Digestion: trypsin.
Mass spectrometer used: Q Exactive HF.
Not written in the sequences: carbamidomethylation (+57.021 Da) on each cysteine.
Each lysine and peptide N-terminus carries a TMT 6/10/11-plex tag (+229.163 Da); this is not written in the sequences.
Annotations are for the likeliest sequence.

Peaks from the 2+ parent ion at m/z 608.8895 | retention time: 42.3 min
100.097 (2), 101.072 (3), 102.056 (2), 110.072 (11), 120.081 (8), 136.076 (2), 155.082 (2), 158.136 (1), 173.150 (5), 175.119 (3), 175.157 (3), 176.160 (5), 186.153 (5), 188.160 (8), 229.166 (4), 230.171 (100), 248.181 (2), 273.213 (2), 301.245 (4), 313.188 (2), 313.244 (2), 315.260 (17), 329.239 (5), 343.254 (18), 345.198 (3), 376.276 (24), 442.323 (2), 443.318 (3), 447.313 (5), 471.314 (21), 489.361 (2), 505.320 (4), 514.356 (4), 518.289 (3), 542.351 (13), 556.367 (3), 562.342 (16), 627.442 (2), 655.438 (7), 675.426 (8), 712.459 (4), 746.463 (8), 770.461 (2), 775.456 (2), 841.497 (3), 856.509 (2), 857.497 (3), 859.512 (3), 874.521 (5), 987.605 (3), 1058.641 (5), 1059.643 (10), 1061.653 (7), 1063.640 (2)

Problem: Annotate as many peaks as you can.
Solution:
- 376.276: y1 +K
- 505.320: y2 +E
- 562.342: y3 +G
- 675.426: y4 +L
- 746.463: y5 +A
- 874.521: y6 +Q
- 343.254: b1 +I
- 471.314: b2 +Q
- 542.351: b3 +A
- 655.438: b4 +L
- 712.459: b5 +G
- 841.497: b6 +E
- 856.509: y6-18
- 857.497: y6-17
- 315.260: a1
- 443.318: a2
- 514.356: a3
- 627.442: a4
- 313.188: QAL internal
- 101.072: immonium Q
- 102.056: immonium E
- 230.171: intact tag

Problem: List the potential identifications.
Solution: IQALGEK (very strong)

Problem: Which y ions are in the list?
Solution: y1, y2, y3, y4, y5 and y6.

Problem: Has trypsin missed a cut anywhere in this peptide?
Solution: No missed cleavages.

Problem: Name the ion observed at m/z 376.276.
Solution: The ion observed at m/z 376.276 is y1. It represents the last residue (K), charge 1+.

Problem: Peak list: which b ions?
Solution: b1, b2, b3, b4, b5 and b6.